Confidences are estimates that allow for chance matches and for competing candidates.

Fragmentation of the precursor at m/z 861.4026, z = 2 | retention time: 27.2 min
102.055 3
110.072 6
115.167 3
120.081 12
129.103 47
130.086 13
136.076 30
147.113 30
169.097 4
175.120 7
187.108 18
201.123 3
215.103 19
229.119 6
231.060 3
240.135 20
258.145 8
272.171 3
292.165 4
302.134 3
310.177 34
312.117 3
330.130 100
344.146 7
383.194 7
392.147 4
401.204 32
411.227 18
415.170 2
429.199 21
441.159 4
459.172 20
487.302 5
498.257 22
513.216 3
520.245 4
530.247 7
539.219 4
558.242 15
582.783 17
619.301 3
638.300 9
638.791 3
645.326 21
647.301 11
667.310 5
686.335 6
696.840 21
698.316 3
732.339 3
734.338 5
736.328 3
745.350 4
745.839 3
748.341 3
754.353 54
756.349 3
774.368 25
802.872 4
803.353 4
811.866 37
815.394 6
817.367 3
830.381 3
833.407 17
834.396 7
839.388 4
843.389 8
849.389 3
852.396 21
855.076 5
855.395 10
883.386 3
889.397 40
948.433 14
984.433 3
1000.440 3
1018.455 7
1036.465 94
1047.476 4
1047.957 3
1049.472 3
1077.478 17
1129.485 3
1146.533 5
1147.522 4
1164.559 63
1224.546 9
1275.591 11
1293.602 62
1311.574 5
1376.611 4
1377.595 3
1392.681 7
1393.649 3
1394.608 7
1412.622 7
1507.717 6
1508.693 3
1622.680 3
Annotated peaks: 147.113 -> y1 +K | 310.177 -> y2 +Y | 411.227 -> y3 +T | 498.257 -> y4 +S | 645.326 -> y5 +F | 774.368 -> y6 +E | 889.397 -> y7 +D | 1036.465 -> y8 +F | 1164.559 -> y9 +K | 582.783 -> y9^2 | 1293.602 -> y10 +E | 647.301 -> y10^2 | 1392.681 -> y11 +V | 696.840 -> y11^2 | 754.353 -> y12^2 +D | 811.866 -> y13^2 +D | 215.103 -> b2 +VD | 330.130 -> b3 +D | 429.199 -> b4 +V | 558.242 -> b5 +E | 686.335 -> b6 +K | 833.407 -> b7 +F | 948.433 -> b8 +D | 1077.478 -> b9 +E | 1224.546 -> b10 +F | 1311.574 -> b11 +S | 1412.622 -> b12 +T | 129.103 -> y1-H2O | 130.086 -> y1-NH3 | 292.165 -> y2-H2O | 1018.455 -> y8-H2O | 1275.591 -> y10-H2O | 638.300 -> y10-H2O^2 | 638.791 -> y10-NH3^2 | 745.350 -> y12-H2O^2 | 745.839 -> y12-NH3^2 | 803.353 -> y13-NH3^2 | 312.117 -> b3-H2O | 815.394 -> b7-H2O | 1394.608 -> b12-H2O | 187.108 -> a2 | 302.134 -> a3 | 401.204 -> a4 | 530.247 -> a5 | 852.396 -> precursor-H2O^2 | 201.123 -> VE-CO internal | 229.119 -> VE internal | 231.060 -> DD internal | 240.135 -> EK-H2O internal | 258.145 -> EK internal | 344.146 -> DVE internal | 392.147 -> FDE internal | 459.172 -> DDVE internal | 520.245 -> EKFD internal | 539.219 -> FDEF internal | 102.055 -> E immonium | 120.081 -> F immonium | 136.076 -> Y immonium
Top candidate: VDDVEKFDEFSTYK
Estimated probability: 99%
Modifications: none; Calculated mass: 1720.7832 Da; Precursor error: +4.3 ppm; Bonds covered: 13 of 13; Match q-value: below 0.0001; Neutral mass: 1720.791 Da

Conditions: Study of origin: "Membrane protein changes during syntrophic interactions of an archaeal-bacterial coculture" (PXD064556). Species in the dataset: Nitratidesulfovibrio vulgaris str. Hildenborough and Methanococcus maripaludis S2. Proteolytic enzyme: trypsin. Instrument: Orbitrap Exploris 480 (fragmentation by HCD).